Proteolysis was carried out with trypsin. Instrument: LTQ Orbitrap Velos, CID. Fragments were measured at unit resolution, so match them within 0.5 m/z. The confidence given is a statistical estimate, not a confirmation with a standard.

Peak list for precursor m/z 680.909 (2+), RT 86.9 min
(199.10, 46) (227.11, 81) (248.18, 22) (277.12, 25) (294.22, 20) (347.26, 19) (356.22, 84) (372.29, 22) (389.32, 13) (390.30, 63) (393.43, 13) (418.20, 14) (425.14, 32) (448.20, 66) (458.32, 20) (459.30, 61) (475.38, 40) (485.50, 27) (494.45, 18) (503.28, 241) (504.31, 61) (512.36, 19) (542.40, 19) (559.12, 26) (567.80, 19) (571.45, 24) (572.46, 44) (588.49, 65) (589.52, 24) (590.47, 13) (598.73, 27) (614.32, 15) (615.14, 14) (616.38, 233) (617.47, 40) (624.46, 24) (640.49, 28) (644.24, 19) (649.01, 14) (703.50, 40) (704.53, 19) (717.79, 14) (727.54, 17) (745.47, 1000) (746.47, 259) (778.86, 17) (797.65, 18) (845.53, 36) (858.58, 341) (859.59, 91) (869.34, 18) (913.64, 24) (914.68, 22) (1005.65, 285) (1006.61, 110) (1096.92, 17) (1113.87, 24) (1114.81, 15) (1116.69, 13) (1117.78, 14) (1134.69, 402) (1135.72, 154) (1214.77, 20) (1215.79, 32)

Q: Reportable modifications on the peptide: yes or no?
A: None.

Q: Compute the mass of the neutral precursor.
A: Subtract 1.00728 from the m/z and multiply the result by 2: 1359.803 Da.

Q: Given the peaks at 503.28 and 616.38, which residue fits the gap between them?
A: The two peaks differ by 113.10; this matches leucine or isoleucine (L/I), residue mass 113.08.

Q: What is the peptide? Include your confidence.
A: IIEFISPITVTK
Probability correct: 0.99

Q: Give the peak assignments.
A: 199.10 a2 | 227.11 b2 | 248.18 y2 | 347.26 y3 | 356.22 b3 | 448.20 y4 | 475.38 a4 | 503.28 b4 | 504.31 b4 isotope | 588.49 a5 | 616.38 b5 | 617.47 b5 isotope | 624.46 y11++ | 640.49 y6-H2O | 703.50 b6 | 704.53 b6 isotope | 745.47 y7 | 746.47 y7 isotope | 858.58 y8 | 859.59 y8 isotope | 913.64 b8 | 1005.65 y9 | 1006.61 y9 isotope | 1134.69 y10 | 1135.72 y10 isotope | 1214.77 b11

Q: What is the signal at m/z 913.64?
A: The ion at m/z 913.64 is b8, corresponding to the first 8 residues (IIEFISPI), charge 1+.

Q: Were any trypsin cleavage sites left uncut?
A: The peptide contains none.